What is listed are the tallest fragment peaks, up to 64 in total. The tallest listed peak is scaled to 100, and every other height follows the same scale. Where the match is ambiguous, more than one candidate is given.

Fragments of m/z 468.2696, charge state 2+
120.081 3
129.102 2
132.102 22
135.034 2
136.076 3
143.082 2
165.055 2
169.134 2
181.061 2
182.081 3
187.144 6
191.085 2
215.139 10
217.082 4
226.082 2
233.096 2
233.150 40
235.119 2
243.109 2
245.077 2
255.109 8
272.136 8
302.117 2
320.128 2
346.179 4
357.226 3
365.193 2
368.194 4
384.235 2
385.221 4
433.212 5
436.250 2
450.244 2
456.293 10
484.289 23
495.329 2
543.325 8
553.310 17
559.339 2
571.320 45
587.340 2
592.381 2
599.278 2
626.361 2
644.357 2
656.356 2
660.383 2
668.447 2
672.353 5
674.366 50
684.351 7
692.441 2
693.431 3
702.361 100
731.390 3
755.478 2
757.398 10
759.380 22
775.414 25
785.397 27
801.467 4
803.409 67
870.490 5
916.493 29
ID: NQTPHLLL (strong)
PTMs: none
Chemical formula: C42H70N12O12
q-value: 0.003
Protein: Cytoskeleton-associated protein 2 (CKAP2, Q8WWK9)
Taxon: Homo sapiens
Matched peaks: 132.10 is y1, 226.08 is b2-NH3, 243.11 is b2, 346.18 is b6^2, 495.33 is y4, 592.38 is y5, 693.43 is y6

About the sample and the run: Source organism: Homo sapiens. Recorded for this sample: material: primary tumor tissue (colon); clinical group: colorectal adenocarcinoma; extract: HLA class I peptides (W6/32 immunoprecipitation). Take into account that no protease digestion was applied to these peptides. Run on Orbitrap Ascend.